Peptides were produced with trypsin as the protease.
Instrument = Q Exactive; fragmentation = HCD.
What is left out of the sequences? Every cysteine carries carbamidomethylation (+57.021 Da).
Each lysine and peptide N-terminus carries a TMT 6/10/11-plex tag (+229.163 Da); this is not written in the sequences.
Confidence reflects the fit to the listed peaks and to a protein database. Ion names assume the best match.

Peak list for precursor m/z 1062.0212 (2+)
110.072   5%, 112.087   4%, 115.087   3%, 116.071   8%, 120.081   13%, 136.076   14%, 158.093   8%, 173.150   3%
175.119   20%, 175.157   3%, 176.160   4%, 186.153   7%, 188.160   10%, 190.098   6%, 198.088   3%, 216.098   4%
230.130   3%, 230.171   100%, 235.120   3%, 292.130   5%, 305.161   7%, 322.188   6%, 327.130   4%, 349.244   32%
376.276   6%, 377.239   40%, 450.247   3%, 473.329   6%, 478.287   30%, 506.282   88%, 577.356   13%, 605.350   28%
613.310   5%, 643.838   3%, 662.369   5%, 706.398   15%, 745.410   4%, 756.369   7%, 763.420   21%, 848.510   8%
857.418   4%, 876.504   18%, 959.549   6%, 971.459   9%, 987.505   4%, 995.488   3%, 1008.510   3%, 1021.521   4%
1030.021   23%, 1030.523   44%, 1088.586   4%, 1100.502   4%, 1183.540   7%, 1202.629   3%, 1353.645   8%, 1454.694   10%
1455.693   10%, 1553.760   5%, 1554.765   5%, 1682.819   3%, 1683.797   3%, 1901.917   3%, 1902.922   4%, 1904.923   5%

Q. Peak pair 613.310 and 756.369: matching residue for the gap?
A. The gap is 143.059, which matches glutamate (E) with methylation, residue mass 143.058.

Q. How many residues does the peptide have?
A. 15 residues in total.

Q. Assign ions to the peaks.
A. 175.119 [y1 +R] | 322.188 [y2 +F] | 450.247 [y3 +Q] | 613.310 [y4 +Y] | 756.369 [y5 +E(me)] | 857.418 [y6 +T] | 971.459 [y7 +N] | 1100.502 [y8 +E] | 377.239 [b1 +F] | 506.282 [b2 +E] | 605.350 [b3 +V] | 706.398 [b4 +T] | 763.420 [b5 +G] | 876.504 [b6 +L] | 158.093 [y1-17] | 305.161 [y2-17] | 1183.540 [y9-64] | 1353.645 [y11-64] | 1454.694 [y12-64] | 1553.760 [y13-64] | 745.410 [b5-18] | 1088.586 [b8-64] | 1202.629 [b9-64] | 349.244 [a1] | 478.287 [a2] | 577.356 [a3] | 848.510 [a6] | 1030.021 [parent-64^2] | 198.088 [internal NT-18] | 216.098 [internal NT] | 292.130 [internal YQ] | 112.087 [imm(R-17)] | 120.081 [imm(F)] | 136.076 [imm(Y)] | 230.171 [cleaved tag] | 1030.523 [parent-64^2 M+1] | 1455.693 [y12-64 M+1] | 1554.765 [y13-64 M+1]

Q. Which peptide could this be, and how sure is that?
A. FEVTGLM(ox)ENTE(me)YQFR, fairly confident